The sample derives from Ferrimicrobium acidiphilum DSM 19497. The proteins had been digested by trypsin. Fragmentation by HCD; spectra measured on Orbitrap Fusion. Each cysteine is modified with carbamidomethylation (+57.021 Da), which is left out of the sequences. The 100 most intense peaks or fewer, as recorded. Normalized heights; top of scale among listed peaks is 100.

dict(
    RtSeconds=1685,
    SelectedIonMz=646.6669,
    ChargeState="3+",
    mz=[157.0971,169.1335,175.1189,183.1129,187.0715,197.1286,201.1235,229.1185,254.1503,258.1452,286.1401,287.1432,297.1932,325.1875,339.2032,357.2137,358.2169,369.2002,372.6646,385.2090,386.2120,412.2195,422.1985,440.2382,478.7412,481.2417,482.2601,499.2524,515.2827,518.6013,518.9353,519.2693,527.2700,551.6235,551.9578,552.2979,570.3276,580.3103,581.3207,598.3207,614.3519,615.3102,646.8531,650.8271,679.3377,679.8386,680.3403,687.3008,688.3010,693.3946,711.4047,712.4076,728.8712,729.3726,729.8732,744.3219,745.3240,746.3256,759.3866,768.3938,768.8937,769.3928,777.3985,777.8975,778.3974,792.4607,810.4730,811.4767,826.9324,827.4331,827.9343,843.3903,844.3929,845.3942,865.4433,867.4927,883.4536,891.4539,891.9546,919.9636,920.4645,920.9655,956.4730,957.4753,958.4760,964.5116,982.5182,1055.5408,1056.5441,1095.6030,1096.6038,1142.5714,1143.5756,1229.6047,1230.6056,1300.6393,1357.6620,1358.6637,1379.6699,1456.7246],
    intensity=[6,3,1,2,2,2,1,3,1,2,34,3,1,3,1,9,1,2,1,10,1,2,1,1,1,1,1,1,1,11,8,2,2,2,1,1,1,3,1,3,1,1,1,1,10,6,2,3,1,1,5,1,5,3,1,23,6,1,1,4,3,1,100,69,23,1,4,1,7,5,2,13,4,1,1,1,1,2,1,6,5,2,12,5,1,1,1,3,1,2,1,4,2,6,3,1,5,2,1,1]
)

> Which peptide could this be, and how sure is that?
VGEVPVGASSVLVGCSAGHR (0.99)

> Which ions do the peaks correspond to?
b2: 157.0971
internal VP-CO: 169.1335
y1: 175.1189
internal GE: 187.0715
internal VP: 197.1286
internal EV-CO: 201.1235
internal EV: 229.1185
internal PVG: 254.1503
a3: 258.1452
b3: 286.1401
b3 isotope: 287.1432
internal PVGA: 325.1875
a4: 357.2137
a4 isotope: 358.2169
y3: 369.2002
y7^2+: 372.6646
b4: 385.2090
b4 isotope: 386.2120
internal PVGAS: 412.2195
y8^2+: 422.1985
y4: 440.2382
y9^2+: 478.7412
b5: 482.2601
internal PVGASS: 499.2524
y5: 527.2700
y17^3+: 551.6235
y17^3+ isotope: 551.9578
y12^2+: 615.3102
y13^2+: 650.8271
y14^2+: 679.3377
y14^2+ isotope: 679.8386
y14^2+ 2nd isotope: 680.3403
y6: 687.3008
y6 isotope: 688.3010
y15^2+: 728.8712
y15^2+ isotope: 729.3726
y15^2+ 2nd isotope: 729.8732
y7: 744.3219
y7 isotope: 745.3240
y7 2nd isotope: 746.3256
y16-H2O^2+: 768.3938
y16-H2O^2+ isotope: 768.8937
y16-H2O^2+ 2nd isotope: 769.3928
y16^2+: 777.3985
y16^2+ isotope: 777.8975
y16^2+ 2nd isotope: 778.3974
y17^2+: 826.9324
y17^2+ isotope: 827.4331
y17^2+ 2nd isotope: 827.9343
y8: 843.3903
y8 isotope: 844.3929
y8 2nd isotope: 845.3942
b10-H2O: 865.4433
b10: 883.4536
y18^2+: 891.4539
y18^2+ isotope: 891.9546
y19^2+: 919.9636
y19^2+ isotope: 920.4645
y19^2+ 2nd isotope: 920.9655
y9: 956.4730
y9 isotope: 957.4753
y9 2nd isotope: 958.4760
b11-H2O: 964.5116
b11: 982.5182
y10: 1055.5408
y10 isotope: 1056.5441
b12: 1095.6030
b12 isotope: 1096.6038
y11: 1142.5714
y11 isotope: 1143.5756
y12: 1229.6047
y12 isotope: 1230.6056
y13: 1300.6393
y14: 1357.6620
y14 isotope: 1358.6637
y15: 1456.7246